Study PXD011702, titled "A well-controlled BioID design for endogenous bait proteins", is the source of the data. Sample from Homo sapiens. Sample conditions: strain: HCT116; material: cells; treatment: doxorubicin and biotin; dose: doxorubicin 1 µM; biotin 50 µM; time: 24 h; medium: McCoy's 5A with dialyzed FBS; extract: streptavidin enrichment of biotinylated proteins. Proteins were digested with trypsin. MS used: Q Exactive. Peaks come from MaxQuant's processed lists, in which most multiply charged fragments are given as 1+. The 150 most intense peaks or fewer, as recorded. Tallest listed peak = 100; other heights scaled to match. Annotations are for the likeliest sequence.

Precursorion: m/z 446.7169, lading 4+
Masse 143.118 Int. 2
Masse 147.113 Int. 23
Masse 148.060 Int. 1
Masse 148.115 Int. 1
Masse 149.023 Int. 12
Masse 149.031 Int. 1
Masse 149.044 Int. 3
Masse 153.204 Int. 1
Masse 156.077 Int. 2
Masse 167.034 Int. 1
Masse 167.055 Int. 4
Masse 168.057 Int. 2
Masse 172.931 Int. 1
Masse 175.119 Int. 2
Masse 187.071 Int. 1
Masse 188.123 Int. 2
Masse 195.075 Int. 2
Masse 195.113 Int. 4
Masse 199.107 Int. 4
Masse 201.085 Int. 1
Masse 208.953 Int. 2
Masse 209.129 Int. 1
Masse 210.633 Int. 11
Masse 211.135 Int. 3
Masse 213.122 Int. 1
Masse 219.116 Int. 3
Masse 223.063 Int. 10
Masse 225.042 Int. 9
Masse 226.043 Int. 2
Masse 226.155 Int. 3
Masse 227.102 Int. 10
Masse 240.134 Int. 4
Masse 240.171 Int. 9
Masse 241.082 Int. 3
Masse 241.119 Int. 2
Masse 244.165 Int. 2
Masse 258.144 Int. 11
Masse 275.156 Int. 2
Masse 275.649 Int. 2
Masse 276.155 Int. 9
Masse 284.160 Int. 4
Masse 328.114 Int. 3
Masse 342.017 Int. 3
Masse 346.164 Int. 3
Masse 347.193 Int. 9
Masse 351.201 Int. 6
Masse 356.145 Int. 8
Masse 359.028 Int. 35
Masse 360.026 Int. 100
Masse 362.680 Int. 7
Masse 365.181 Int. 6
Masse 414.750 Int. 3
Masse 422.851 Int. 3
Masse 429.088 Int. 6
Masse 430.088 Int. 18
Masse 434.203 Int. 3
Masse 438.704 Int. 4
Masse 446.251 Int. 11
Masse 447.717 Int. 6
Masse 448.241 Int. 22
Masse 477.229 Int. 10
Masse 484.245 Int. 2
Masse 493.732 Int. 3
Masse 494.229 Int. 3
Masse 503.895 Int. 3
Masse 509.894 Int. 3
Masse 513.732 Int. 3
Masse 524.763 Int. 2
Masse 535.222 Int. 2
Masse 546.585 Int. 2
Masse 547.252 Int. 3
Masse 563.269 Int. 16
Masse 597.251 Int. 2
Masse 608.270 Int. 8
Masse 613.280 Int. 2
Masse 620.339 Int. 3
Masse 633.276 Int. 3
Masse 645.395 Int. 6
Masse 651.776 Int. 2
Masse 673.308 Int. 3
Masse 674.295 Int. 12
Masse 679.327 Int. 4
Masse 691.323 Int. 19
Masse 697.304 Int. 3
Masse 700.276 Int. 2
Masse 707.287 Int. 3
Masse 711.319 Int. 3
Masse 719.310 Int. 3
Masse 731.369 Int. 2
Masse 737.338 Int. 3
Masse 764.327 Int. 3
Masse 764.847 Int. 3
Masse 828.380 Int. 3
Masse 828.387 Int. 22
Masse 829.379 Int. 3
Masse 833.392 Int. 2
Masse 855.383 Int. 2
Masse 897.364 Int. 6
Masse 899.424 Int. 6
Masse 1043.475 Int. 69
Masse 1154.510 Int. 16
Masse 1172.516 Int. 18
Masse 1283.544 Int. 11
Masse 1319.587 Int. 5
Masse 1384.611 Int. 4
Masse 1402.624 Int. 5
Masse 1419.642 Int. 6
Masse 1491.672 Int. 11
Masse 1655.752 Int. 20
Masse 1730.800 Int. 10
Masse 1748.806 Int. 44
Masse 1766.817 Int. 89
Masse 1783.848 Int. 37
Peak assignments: 147.113 [y1], 148.115 [y1 M+1], 240.171 [b2-NH3], 258.144 [y2-H2O], 276.155 [y2], 346.164 [y6++], 347.193 [y3], 356.145 [internal PEE], 362.680 [b6-NH3++], 365.181 [b10+++], 493.732 [y9++], 494.229 [y9++ M+1], 509.894 [y14+++], 513.732 [y10-NH3++], 546.585 [b15+++], 563.269 [y5], 673.308 [y6-H2O], 674.295 [y6-NH3], 691.323 [y6], 707.287 [y13-NH3++], 764.327 [y14++], 828.380 [y15++], 828.387 [y7], 899.424 [y8], 1043.475 [y10], 1154.510 [y11-H2O], 1172.516 [y11], 1283.544 [y12-H2O], 1319.587 [b12-NH3], 1419.642 [b13-H2O], 1491.672 [b14-NH3], 1655.752 [y15], 1783.848 [parent]
ID: KKPEEEGSAHQDTAEK [confident, 99%]
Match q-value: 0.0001; Protein's organism: Homo sapiens; Neutral mass: 1782.838 Da; Stretches of unproven order: P3-E5, D12-T13